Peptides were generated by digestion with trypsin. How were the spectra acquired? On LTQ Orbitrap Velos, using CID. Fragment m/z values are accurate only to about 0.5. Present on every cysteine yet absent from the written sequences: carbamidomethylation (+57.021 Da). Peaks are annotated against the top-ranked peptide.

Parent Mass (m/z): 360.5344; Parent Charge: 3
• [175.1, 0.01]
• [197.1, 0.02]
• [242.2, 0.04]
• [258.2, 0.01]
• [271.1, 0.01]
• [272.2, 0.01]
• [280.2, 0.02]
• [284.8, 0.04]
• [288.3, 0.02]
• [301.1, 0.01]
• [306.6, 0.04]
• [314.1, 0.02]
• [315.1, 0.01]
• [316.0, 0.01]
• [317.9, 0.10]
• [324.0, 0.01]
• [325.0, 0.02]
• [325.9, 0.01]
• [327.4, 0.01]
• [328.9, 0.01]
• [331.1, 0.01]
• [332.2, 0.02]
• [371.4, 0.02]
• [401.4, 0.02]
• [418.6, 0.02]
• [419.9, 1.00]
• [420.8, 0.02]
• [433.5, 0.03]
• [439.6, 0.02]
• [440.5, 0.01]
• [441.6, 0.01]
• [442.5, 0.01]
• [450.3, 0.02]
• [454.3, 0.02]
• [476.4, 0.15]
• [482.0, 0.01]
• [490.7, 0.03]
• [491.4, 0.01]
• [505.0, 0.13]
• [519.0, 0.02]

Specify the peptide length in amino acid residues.
Number of residues: 10.

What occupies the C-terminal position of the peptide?
R (arginine).

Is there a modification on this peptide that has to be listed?
Negative.

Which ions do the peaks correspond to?
371.4 = y6^2+, 419.9 = y7^2+, 280.2 = y7^3+, 476.4 = y8^2+, 317.9 = y8^3+, 505.0 = y9^2+, 242.2 = b3

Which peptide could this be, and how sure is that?
AGLPPEDKPR (firm, 99%)

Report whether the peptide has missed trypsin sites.
No missed cleavages.

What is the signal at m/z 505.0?
The ion observed at m/z 505.0 is y9^2+. It represents the last 9 residues (GLPPEDKPR), charge 2+.